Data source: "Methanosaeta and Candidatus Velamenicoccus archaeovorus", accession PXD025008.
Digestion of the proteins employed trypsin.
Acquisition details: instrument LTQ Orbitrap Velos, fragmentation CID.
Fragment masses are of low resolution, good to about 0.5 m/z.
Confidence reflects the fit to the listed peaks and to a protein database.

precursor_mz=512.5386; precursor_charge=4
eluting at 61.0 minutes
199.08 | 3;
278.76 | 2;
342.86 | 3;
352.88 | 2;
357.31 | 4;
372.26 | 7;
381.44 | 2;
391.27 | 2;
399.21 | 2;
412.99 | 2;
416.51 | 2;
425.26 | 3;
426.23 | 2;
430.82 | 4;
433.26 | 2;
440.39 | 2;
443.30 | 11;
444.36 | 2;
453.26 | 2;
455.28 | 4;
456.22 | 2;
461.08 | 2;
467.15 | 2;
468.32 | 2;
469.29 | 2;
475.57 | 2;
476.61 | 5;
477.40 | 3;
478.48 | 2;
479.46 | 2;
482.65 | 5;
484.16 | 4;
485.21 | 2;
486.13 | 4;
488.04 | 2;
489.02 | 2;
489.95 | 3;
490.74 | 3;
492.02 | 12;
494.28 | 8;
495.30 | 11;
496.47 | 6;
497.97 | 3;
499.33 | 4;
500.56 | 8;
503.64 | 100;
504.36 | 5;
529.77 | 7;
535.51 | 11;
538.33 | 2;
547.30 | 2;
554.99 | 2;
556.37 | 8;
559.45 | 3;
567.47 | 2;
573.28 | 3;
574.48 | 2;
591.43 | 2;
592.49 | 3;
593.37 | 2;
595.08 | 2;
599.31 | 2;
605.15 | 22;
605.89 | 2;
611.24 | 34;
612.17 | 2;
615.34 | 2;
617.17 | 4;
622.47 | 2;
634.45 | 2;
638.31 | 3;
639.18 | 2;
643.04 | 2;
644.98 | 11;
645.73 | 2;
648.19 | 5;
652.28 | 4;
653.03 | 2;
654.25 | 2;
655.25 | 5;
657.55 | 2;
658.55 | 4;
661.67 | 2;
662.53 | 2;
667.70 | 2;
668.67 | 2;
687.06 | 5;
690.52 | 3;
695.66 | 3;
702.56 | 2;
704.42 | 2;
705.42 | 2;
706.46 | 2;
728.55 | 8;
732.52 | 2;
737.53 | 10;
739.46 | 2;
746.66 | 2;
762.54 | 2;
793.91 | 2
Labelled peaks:
372.26 → y3 +PQK
443.30 → y4 +A
556.37 → y5 +I
199.08 → b2 +VV
611.24 → y16-H2O(3+)
737.53 → b13-H2O(2+)
444.36 → y4 13C
Proposed peptide: VVITEYKELIDSTIAPQK (prob. 90%)
Modifications: none; Theoretical neutral mass: 2046.1249 Da; Error: +0.2 ppm; Matched intensity: 15%; Bonds covered: 4 of 17; Neutral mass: 2046.125 Da; Stretches of unproven order: I3-T13, P16-K18